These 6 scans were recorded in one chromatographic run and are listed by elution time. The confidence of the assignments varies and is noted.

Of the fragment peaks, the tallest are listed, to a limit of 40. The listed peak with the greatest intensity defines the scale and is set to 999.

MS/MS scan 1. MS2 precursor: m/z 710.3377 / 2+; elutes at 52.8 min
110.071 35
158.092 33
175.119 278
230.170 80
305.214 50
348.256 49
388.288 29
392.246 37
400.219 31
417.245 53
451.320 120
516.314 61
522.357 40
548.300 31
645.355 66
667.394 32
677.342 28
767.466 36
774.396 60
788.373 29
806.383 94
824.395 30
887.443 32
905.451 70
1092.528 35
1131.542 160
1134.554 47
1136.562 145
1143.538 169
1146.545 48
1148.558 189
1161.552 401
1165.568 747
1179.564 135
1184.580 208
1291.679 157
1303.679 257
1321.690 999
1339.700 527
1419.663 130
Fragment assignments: 158.092 y1-NH3; 175.119 y1; 305.214 tag ion; 392.246 b1; 400.219 y3-NH3; 417.245 y3; 516.314 y4; 548.300 b3-H3PO4; 645.355 y5; 677.342 b4-H3PO4; 774.396 y6; 806.383 b5-H3PO4; 905.451 b6-H3PO4; 1419.663 p
Possible identities: {"(tmtpro)-SSS(ph)EEVLER": "45%", "(tmtpro)-SS(ph)SEEVLER": "40%"}

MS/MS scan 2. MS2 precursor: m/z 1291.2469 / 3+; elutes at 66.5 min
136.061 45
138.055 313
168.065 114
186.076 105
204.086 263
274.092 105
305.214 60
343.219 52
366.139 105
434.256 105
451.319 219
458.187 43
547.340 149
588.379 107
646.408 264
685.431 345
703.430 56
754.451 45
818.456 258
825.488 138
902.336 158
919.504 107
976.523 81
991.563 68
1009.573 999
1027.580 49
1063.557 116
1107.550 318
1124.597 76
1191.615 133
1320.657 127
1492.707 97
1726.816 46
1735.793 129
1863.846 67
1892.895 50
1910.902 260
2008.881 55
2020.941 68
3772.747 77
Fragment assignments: 305.214 tag ion; 343.219 y3++; 434.256 b1; 451.319 y1; 458.187 int PSGSE; 547.340 b2; 588.379 y2; 646.408 b3; 685.431 y3; 703.430 b4; 754.451 y4-H3PO4; 818.456 b5; 825.488 y5-H3PO4; 919.504 b6; 976.523 b7; 1009.573 y7-H3PO4; 1063.557 b8; 1107.550 y7; 1124.597 y8-H3PO4; 1191.615 b9; 1320.657 b10; 1492.707 b12; 1726.816 y14-H3PO4; 1735.793 b14; 1863.846 b15; 1910.902 y16-H3PO4; 2008.881 y16
Possible identities: {"(tmtpro)-ELVGDTGSQEGDNEQPSGSEAEEDPSAS(ph)PHK(tmtpro)": "99%"}
Formula: C143[13C]14H246N39[15N]4O68P
Calculated mass: 3870.7202 Da

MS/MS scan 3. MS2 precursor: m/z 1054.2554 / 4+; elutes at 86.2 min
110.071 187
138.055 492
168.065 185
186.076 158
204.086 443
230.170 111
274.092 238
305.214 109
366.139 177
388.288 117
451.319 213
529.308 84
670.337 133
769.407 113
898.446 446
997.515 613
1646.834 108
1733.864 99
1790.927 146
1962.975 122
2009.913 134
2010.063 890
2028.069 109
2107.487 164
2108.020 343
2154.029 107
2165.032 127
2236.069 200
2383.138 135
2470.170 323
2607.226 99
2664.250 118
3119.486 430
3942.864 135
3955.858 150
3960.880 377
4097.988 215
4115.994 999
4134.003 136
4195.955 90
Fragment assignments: 110.071 imm H; 305.214 tag ion; 451.319 y1; 670.337 b3; 769.407 b4; 898.446 b5; 997.515 b6; 1646.834 b13; 1733.864 b14; 1790.927 y13-H3PO4; 1962.975 y15-H3PO4; 2107.487 p++; 2154.029 b18; 2165.032 y17-H3PO4; 2236.069 y18-H3PO4; 2383.138 y19-H3PO4; 2607.226 y21-H3PO4; 2664.250 y22-H3PO4; 3119.486 y27-H3PO4
Possible identities: {"(tmtpro)-YSDVEVPASVTGHSFASDGDSGTC(cam)SPLRHS(ph)FQK(tmtpro)": "35%", "(tmtpro)-YSDVEVPASVTGHSFASDGDS(ph)GTC(cam)SPLRHSFQK(tmtpro)": "30%", "(tmtpro)-YSDVEVPASVTGHSFASDGDSGTC(cam)S(ph)PLRHSFQK(tmtpro)": "15%", "(tmtpro)-YSDVEVPASVTGHSFASDGDSGT(ph)C(cam)SPLRHSFQK(tmtpro)": "5%"}

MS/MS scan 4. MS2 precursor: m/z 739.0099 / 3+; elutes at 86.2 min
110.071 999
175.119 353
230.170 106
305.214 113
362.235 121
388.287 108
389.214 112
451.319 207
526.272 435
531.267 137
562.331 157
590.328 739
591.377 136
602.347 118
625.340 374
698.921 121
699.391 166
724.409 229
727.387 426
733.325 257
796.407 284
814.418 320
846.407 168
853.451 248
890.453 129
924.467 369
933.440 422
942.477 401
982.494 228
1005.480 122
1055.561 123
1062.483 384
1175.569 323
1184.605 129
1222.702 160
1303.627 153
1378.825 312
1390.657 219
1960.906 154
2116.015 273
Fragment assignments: 110.071 imm H; 175.119 y1; 305.214 tag ion; 362.235 b1; 531.267 y4-H3PO4; 562.331 a3; 590.328 b3; 699.391 a4; 727.387 b4; 796.407 b5-H2O; 814.418 b5; 846.407 y7-H3PO4; 924.467 b6-H2O; 933.440 y8-H3PO4; 942.477 b6; 1055.561 b7; 1062.483 y9-H3PO4; 1175.569 y10-H3PO4; 1184.605 b8; 1303.627 y11-H3PO4; 1390.657 y12-H3PO4
Possible identities: {"(tmtpro)-GPMHSQLESLSDS(ph)WTR": "70%", "(tmtpro)-GPMHSQLESLSDSWT(ph)R": "25%"}

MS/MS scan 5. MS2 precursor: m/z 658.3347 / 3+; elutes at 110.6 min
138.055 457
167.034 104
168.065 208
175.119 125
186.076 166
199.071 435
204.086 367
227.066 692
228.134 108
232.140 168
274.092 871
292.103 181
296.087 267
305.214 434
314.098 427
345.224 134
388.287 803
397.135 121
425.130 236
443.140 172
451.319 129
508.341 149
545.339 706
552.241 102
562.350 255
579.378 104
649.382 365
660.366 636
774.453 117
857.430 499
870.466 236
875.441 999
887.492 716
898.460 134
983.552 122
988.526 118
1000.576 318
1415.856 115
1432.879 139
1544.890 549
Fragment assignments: 175.119 y1; 227.066 b2-H3PO4; 228.134 int LN; 232.140 y2; 305.214 tag ion; 314.098 b3-H3PO4; 345.224 y3; 443.140 b4-H3PO4; 545.339 y5; 562.350 int EK(tmtpro); 649.382 int SEK(tmtpro); 660.366 y6; 870.466 y8-NH3; 875.441 b5-H3PO4; 887.492 y8; 983.552 y9-NH3; 988.526 b6-H3PO4; 1000.576 y9; 1415.856 y10-NH3; 1432.879 y10; 1544.890 y11-NH3
Possible identities: {"(ac)-S(ph)DSEK(tmtpro)LNLDSIIGR": "75%", "(ac)-SDS(ph)EK(tmtpro)LNLDSIIGR": "20%"}

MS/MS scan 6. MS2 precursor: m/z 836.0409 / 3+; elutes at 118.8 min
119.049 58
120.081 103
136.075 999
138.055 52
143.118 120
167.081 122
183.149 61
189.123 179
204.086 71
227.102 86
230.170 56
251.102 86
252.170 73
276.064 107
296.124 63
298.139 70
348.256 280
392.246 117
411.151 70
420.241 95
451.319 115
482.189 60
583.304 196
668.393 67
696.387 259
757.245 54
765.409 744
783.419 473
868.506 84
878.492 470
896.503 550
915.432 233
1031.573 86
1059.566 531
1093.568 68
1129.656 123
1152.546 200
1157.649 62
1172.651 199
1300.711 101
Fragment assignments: 136.075 imm Y; 189.123 y2; 227.102 int PE; 276.064 int C(cam)D; 298.139 int PEA; 392.246 a1; 420.241 b1; 583.304 b2; 668.393 a3; 696.387 b3; 765.409 b4-H2O; 783.419 b4; 868.506 a5; 878.492 b5-H2O; 896.503 b5; 1031.573 a6; 1059.566 b6; 1172.651 b7; 1300.711 b8
Possible identities: {"(tmtpro)-DYLSLYLQDS(ph)PEAC(cam)DYGL": "95%", "(tmtpro)-DYLSLYLQDSPEAC(cam)DY(ph)GL": "5%"}
Formula: C102[13C]7H162N21[15N]2O40PS
Calculated mass: 2505.0983 Da

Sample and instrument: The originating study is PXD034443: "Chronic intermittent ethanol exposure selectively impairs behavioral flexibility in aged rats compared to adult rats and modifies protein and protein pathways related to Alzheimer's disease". This one is from Rattus norvegicus. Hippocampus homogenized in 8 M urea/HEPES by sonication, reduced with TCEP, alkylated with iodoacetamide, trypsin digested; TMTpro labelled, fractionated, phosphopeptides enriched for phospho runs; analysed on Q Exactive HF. Sample details: material: hippocampus; time: aged (70 weeks old at start); extract: phosphopeptide enrichment; tmt mix: ethanol gavage and water gavage rats; fraction: 11. Peptides were produced with trypsin as the protease. MS instrument: Q Exactive HF.